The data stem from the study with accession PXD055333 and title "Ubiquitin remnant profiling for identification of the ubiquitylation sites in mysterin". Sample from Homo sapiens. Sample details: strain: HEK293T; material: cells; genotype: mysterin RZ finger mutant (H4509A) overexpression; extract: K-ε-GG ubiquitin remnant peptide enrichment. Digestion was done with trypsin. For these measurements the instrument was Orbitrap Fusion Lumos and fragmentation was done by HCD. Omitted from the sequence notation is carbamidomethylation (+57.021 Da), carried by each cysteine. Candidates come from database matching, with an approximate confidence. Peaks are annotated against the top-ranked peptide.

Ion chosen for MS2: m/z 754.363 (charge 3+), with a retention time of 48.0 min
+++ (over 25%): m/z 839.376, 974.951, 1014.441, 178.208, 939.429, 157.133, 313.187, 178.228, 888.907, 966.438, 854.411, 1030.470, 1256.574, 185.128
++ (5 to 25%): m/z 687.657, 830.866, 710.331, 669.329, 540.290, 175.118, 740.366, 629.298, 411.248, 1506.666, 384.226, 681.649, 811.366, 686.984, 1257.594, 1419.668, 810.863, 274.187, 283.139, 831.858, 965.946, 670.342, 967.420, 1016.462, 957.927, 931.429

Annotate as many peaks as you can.
157.133 = a2, 175.118 = y1, 185.128 = b2, 274.187 = y2, 313.187 = b3, 384.226 = b4, 411.248 = y3, 540.290 = y4, 669.329 = y5, 710.331 = y10^2, 740.366 = y6, 810.863 = y12^2, 811.366 = y12^2 isotope, 830.866 = y13-NH3^2, 839.376 = y13^2, 854.411 = y7, 888.907 = y14^2, 939.429 = y15^2, 965.946 = y16-H2O^2, 966.438 = y16-NH3^2, 974.951 = y16^2, 1014.441 = y8, 1030.470 = y17-NH3^2, 1256.574 = y9, 1506.666 = y11

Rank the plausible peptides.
{"ALQATVGNSYK(+114.04)CNAEEHVR": "99%"}

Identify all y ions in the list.
y1, y2, y3, y4, y5, y6, y7, y8, y9, y10, y11, y12, y13, y14, y15 and y16.

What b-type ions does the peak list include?
b2, b3 and b4.

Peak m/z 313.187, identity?
The ion observed at m/z 313.187 is b3. It represents the first 3 residues (ALQ), charge 1+.

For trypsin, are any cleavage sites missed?
Missed sites: 0.